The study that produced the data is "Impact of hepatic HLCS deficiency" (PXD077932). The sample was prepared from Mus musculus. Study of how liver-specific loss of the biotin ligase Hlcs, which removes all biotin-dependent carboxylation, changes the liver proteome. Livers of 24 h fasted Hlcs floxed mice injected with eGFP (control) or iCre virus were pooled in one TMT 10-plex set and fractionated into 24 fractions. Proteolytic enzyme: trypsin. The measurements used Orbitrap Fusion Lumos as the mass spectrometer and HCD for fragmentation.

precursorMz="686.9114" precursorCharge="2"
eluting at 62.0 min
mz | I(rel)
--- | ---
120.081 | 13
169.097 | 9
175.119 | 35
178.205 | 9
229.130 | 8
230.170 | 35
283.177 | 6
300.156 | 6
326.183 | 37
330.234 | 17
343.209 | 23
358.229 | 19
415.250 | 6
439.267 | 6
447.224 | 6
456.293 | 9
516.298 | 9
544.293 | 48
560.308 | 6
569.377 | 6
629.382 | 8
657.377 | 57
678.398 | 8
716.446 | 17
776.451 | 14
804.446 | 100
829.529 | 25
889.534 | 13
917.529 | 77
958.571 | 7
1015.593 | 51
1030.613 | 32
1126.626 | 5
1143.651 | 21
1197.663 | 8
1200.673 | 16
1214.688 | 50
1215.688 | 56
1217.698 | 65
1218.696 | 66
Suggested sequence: (+229.16)-QGEIFLLPAR [99%]
Modified residues: a TMT 6/10/11-plex tag on the N-terminus
Monoisotopic mass: 1371.8077 Da
Intensity explained: 69%
Backbone bonds with an ion: 8 of 9
Protein match: 3-hydroxyanthranilate 3,4-dioxygenase (Haao, Q78JT3)
Protein positions: 79-88
Precursor neutral mass: 1371.808 Da
Labelled peaks:
120.081 Imm-F
169.097 int. PA
175.119 y(1)
229.130 y(2)-NH3
230.170 tag ion
300.156 int. GEI
326.183 y(3)-NH3
330.234 a(1)
343.209 y(3)
358.229 b(1)
415.250 b(2)
439.267 y(4)-NH3
447.224 int. GEIF
456.293 y(4)
516.298 a(3)
544.293 b(3)
569.377 y(5)
629.382 a(4)
657.377 b(4)
678.398 prec-NH3++
716.446 y(6)
776.451 a(5)
804.446 b(5)
829.529 y(7)
889.534 a(6)
917.529 b(6)
958.571 y(8)
1015.593 y(9)
1030.613 b(7)